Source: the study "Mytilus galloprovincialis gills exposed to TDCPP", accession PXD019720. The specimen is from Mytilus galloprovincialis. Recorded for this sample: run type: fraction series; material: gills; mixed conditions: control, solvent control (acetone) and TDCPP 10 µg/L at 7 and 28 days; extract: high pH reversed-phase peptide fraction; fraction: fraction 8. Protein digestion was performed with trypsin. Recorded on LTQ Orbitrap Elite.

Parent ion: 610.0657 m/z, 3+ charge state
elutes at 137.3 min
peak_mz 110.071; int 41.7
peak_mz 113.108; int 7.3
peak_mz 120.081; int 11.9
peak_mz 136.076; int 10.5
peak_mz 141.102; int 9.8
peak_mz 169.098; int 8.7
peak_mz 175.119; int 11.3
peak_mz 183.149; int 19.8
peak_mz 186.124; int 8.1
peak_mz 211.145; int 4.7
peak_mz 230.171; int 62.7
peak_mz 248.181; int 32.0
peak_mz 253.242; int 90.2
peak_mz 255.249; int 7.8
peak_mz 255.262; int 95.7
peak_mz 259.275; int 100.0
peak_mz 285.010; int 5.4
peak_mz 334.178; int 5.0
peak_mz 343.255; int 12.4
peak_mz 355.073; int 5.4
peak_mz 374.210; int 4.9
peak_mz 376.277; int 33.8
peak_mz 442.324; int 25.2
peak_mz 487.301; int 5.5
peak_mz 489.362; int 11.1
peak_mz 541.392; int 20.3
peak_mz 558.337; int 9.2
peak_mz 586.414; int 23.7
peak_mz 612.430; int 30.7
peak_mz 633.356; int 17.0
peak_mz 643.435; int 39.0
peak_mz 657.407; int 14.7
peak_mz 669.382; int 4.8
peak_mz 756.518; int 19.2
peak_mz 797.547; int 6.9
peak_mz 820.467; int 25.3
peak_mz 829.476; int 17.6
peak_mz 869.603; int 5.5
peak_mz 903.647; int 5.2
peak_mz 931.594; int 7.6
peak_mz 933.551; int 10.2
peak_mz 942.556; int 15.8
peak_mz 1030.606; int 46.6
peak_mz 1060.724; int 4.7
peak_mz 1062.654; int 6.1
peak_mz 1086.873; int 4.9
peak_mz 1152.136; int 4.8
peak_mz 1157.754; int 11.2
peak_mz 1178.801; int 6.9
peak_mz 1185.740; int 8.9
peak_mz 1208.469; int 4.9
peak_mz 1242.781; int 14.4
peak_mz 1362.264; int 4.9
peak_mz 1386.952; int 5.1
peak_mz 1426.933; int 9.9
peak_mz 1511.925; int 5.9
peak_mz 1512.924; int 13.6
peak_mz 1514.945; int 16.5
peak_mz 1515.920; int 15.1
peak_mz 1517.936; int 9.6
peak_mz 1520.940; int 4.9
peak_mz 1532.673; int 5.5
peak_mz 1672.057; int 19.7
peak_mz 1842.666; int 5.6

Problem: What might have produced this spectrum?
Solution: (tmt)-YTRPVIILGPLK(tmt)
Confidence: 99%

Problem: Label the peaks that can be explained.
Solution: 376.277 (y1 +K(tmt)) | 489.362 (y2 +L) | 586.414 (y3 +P) | 643.435 (y4 +G) | 756.518 (y5 +L) | 869.603 (y6 +I) | 1178.801 (y9 +PVI) | 1242.781 (b9) | 633.356 (b3-NH3) | 829.476 (b5-NH3) | 942.556 (b6-NH3) | 136.076 (imm Y) | 230.171 (intact tag)

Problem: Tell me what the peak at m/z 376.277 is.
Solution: Peak at m/z 376.277, assigned y1: the last residue (K), charge 1+.

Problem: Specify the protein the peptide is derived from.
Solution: Disks large protein 1 (MGAL_10B041582, A0A8B6ENN7), residues 600 to 611.